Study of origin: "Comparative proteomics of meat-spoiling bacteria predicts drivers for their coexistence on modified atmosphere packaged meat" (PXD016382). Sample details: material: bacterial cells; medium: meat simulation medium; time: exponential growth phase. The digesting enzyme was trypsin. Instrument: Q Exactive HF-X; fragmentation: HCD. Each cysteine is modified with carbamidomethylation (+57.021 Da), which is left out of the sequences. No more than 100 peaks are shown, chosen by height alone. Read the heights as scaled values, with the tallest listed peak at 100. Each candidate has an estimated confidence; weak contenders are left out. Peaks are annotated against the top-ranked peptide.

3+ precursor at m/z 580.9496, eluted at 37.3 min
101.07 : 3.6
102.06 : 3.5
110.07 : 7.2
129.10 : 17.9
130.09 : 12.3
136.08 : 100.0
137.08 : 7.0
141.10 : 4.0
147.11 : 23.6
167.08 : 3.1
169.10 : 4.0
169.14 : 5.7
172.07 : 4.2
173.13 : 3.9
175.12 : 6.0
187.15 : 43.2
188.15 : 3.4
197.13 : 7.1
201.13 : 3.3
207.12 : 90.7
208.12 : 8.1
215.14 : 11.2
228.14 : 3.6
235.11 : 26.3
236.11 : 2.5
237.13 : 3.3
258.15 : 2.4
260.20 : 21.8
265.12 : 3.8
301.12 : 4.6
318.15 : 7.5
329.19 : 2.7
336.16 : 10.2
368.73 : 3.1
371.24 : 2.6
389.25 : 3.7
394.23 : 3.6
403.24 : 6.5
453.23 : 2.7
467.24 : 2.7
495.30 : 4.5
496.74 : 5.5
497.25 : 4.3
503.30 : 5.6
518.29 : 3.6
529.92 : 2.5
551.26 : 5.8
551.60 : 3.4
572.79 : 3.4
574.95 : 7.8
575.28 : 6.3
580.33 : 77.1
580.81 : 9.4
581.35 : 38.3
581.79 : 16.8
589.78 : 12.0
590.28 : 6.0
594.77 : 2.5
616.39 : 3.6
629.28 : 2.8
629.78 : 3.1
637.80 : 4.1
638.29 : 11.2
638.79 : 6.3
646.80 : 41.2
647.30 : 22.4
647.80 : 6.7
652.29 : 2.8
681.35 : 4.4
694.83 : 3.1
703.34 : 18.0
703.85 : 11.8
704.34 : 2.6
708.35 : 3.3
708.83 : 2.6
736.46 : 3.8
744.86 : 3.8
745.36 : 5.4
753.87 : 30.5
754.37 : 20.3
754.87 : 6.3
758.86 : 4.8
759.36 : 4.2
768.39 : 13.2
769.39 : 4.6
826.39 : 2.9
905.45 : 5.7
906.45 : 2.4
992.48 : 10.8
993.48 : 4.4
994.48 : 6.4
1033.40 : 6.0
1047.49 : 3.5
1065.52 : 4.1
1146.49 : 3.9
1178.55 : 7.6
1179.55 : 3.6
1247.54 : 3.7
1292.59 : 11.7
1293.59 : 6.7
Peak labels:
ion	m/z
imm Y	136.08
a2	207.12
internal TI-CO	187.15
y11^2+	646.80
y13^2+	753.87
b2	235.11
y1	147.11
y11^2+ isotope	647.30
y2	260.20
y13^2+ isotope	754.37
y12^2+	703.34
y1-H2O	129.10
y6	768.39
y1-NH3	130.09
y10^2+	589.78
y12^2+ isotope	703.85
y11	1292.59
y11-NH3^2+	638.29
internal TI	215.14
y8	992.48
b3	336.16
a2 isotope	208.12
precursor-H2O^3+	574.95
y10	1178.55
b3-H2O	318.15
imm H	110.07
internal TI-H2O	197.13
imm Y isotope	137.08
y11^2+ 2nd isotope	647.80
y11 isotope	1293.59
y11-NH3^2+ isotope	638.79
y13^2+ 2nd isotope	754.87
precursor-H2O^3+ isotope	575.28
y10^2+ isotope	590.28
y7	905.45
y8^2+	496.74
y13-NH3^2+	745.36
y6 isotope	769.39
internal NGE	301.12
y8 isotope	993.48
y5	681.35
y8^2+ isotope	497.25
internal NG	172.07
y11-H2O^2+	637.80
internal YT	265.12
y13-H2O^2+	744.86
y3	389.25
y10 isotope	1179.55
internal IN	228.14
y4	518.29
imm E	102.06
internal TI-CO isotope	188.15
internal YT-CO	237.13
y12-NH3^2+	694.83
y14-H2O^2+	826.39
y7^2+	453.23
internal TIN	329.19
y12^2+ 2nd isotope	704.34
y3-H2O	371.24
b2 isotope	236.11
y7 isotope	906.45
Top hit: AYTINGESHSYEELK, probability 99%
Elemental formula: C76H113N19O28; Theoretical neutral mass: 1739.8002 Da; Error: +15.3 ppm; Explained intensity: 73%; Cleavages seen: 12 of 14; Protein: D-alanine--D-alanyl carrier protein ligase (dltA, A0A1D2LZF9); Location: 19-33; Neutral mass: 1739.827 Da